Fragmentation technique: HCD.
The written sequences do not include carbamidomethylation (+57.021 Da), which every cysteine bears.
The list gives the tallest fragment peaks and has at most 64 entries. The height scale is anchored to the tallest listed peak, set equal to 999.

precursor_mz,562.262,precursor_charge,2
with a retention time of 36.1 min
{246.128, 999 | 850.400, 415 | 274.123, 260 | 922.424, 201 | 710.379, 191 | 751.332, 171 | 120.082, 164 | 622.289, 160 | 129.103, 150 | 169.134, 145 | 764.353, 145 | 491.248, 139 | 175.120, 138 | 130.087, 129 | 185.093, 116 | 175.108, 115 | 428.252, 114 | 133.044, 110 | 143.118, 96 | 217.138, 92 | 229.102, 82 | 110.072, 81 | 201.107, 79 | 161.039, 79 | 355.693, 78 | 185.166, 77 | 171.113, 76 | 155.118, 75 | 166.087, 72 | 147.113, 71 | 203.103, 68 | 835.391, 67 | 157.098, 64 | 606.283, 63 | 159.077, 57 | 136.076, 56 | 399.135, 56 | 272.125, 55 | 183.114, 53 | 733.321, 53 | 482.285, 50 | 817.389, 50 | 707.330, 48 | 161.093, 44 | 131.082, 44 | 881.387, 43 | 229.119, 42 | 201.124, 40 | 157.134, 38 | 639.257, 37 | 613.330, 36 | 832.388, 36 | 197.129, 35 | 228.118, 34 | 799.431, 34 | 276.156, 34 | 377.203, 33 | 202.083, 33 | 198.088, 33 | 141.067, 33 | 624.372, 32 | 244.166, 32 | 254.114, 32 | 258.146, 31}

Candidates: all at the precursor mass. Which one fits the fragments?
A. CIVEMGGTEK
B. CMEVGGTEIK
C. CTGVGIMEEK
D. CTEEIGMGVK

Choice A, CIVEMGGTEK.

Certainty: high
Assigned peaks:
mz,ion
246.128,y5(2+)
850.400,y8
274.123,b2
751.332,y7
622.289,y6
129.103,y1-H2O
491.248,y5
130.087,y1-NH3
133.044,a1
147.113,y1
159.077,int(GT)
733.321,y7-H2O
131.082,int(GT-CO)
229.119,int(VE)
201.124,int(VE-CO)
832.388,y8-H2O
276.156,y2
377.203,y3
141.067,int(GT-H2O)
258.146,y2-H2O